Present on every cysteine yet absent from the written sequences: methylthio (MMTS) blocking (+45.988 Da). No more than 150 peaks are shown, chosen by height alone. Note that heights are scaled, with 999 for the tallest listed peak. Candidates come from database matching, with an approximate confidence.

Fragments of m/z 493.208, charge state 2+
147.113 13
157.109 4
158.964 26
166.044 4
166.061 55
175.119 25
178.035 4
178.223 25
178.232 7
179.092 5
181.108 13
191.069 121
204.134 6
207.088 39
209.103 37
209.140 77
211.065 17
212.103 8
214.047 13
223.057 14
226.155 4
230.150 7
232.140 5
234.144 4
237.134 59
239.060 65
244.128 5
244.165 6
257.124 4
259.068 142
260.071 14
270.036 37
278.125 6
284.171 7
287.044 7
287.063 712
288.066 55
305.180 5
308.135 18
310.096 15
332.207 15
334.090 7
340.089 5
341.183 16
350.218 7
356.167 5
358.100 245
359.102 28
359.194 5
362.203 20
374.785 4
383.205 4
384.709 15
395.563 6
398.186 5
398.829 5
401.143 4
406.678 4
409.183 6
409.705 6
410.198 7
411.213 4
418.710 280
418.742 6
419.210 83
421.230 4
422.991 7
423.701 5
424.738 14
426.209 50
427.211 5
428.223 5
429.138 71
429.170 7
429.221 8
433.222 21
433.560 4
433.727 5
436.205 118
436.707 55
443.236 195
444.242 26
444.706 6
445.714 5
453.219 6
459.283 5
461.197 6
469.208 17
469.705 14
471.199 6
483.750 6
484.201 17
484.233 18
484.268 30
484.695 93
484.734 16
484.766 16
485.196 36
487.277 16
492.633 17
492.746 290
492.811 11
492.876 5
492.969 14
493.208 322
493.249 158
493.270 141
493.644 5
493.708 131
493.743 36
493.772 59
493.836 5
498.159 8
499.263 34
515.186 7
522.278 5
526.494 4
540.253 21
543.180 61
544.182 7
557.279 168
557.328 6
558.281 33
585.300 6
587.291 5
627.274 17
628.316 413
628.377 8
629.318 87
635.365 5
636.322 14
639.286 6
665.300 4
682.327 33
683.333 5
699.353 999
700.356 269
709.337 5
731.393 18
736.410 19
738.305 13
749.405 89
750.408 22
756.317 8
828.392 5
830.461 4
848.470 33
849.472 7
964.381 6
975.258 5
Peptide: CHAANPNGR (confidence 99%)
Molecular formula: C37H60N16O12S2; Calculated monoisotopic mass: 984.4018 Da; Cleavages seen: 7 of 8; Source protein: Fibrinogen beta chain (Fgb, Q8K0E8); Protein's organism: Mus musculus; Measured neutral mass: 984.401 Da; Order taken from the database: P6-N7
Annotated peaks:
- 157.109: y1-H2O
- 175.119: y1
- 181.108: int(HA-CO)
- 209.103: int(HA)
- 212.103: int(NP)
- 232.140: y2
- 257.124: int(AAN)
- 259.068: a2
- 260.071: a2 isotope
- 287.063: b2
- 288.066: b2 isotope
- 340.089: b3-H2O
- 358.100: b3
- 359.102: b3 isotope
- 401.143: a4
- 410.198: y8-NH3 2+
- 418.710: y8 2+
- 419.210: y8 2+ isotope
- 426.209: y4-NH3
- 427.211: y4-NH3 isotope
- 429.138: b4
- 443.236: y4
- 444.242: y4 isotope
- 484.201: p-H2O 2+
- 484.695: p-NH3 2+
- 485.196: p-NH3 2+ isotope
- 493.208: p 2+
- 515.186: a5
- 540.253: y5-NH3
- 543.180: b5
- 544.182: b5 isotope
- 557.279: y5
- 558.281: y5 isotope
- 628.316: y6
- 629.318: y6 isotope
- 682.327: y7-NH3
- 683.333: y7-NH3 isotope
- 699.353: y7
- 700.356: y7 isotope
Further peaks fit a co-eluting peptide: CTTLTHHK/2 at m/z 493.73, with y1 147.113, y2 284.171, y3 421.230, y4 522.278, y5 635.365, y6 736.410

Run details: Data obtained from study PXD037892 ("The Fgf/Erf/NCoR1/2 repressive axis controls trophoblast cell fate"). Species sampled: Mus musculus. The sample: strain: TSGFP trophoblast stem cell line; material: trophoblast stem cells; genotype: Tbl1x-3xFlag overexpression; treatment: PD0325901; dose: 3 µM; extract: anti-FLAG co-immunoprecipitation of nuclear extract, on-bead digest; method: Orbitrap Fusion Lumos. Protein cleavage by trypsin. Fragmentation = HCD.